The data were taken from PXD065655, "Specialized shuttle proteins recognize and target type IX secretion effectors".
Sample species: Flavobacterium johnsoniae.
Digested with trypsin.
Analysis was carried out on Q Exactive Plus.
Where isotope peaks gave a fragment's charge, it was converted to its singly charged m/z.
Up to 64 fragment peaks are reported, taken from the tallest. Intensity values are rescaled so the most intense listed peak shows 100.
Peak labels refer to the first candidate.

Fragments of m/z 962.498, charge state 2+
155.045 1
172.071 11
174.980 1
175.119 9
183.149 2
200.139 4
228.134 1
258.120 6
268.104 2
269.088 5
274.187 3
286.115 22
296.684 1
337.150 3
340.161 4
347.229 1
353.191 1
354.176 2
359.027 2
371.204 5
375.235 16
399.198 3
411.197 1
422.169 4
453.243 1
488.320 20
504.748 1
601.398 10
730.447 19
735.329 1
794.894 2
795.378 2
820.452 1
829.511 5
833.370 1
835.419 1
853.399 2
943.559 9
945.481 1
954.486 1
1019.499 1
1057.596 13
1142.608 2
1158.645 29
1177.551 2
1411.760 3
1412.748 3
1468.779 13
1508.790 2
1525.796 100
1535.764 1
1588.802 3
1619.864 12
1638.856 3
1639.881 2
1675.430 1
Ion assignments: b2-NH3 (155.05) | b2 (172.07) | y1 (175.12) | int. NL-CO (200.14) | int. NL (228.13) | a3 (258.12) | b3-H2O (268.10) | b3-NH3 (269.09) | y2 (274.19) | b3 (286.12) | a4 (371.20) | y3 (375.24) | b4 (399.20) | y4 (488.32) | y5 (601.40) | y6 (730.45) | y7 (829.51) | y8 (943.56) | y9 (1057.60) | y10 (1158.65) | y13 (1411.76) | y14 (1468.78) | y15-NH3 (1508.79) | y15 (1525.80)
Best hit: GNNLGGD(-h2o)GVTNNVEILTVR 85%; something else 15%
Formula: C80H134N26O29; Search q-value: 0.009; Source protein: Subtilase family protein (SAMN05444388_101751, A0A1M5H8U8); Organism: Flavobacterium johnsoniae; Measured neutral mass: 1922.981 Da